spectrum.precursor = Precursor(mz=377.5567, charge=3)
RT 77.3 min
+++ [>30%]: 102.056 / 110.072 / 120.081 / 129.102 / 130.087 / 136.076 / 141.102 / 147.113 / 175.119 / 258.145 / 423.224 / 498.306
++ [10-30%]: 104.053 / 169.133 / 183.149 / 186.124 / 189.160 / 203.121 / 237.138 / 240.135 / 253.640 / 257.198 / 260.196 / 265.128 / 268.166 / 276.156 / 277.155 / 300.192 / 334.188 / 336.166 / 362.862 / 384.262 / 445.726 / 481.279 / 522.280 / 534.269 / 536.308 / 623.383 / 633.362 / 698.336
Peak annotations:
imm(E) 102.056
imm(F) 120.081
y1-H2O+ 129.102
y1-NH3+ 130.087
y1+ 147.113
a2+ 257.198
y2-H2O+ 258.145
b2-NH3+ 268.166
y2+ 276.156
b3+ 384.262
y3+ 423.224
b4-NH3+ 481.279
b4+ 498.306
y4+ 536.308
y5+ 633.362
Putative peptide: K[+57.0215]VVNPLFEK
Certainty: moderate
Other contenders: [+57.0215]-KVVNPLFEK - very low

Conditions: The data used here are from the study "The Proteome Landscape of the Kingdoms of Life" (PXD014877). Experimental condition: organism: Gallus gallus; fraction: high-pH fraction 7. Peptides were produced with trypsin as the protease. The mass spectrometer used was Q Exactive, with HCD as the fragmentation method.